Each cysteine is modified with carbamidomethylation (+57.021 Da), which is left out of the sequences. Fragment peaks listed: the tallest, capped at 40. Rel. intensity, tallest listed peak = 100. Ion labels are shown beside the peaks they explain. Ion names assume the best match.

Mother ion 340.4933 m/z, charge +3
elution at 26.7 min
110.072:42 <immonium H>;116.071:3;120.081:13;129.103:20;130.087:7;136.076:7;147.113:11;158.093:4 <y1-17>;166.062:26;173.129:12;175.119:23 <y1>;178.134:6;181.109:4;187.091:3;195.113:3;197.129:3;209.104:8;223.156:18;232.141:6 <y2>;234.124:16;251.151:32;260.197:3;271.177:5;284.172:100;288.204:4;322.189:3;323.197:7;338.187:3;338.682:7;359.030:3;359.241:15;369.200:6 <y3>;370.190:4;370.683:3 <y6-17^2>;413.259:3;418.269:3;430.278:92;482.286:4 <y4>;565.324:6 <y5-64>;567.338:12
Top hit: MMQM(ox)IHGR, fair or M(ox)MQMIHGR, speculative
The doubt is over which residue is modified.

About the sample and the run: Derived from Bombyx mori. Recorded for this sample: material: whole animal; time: pupa, day 3 post-pupation; stage: pupa. Protein digestion was performed with trypsin. Acquisition details: instrument Orbitrap Exploris 480, fragmentation HCD.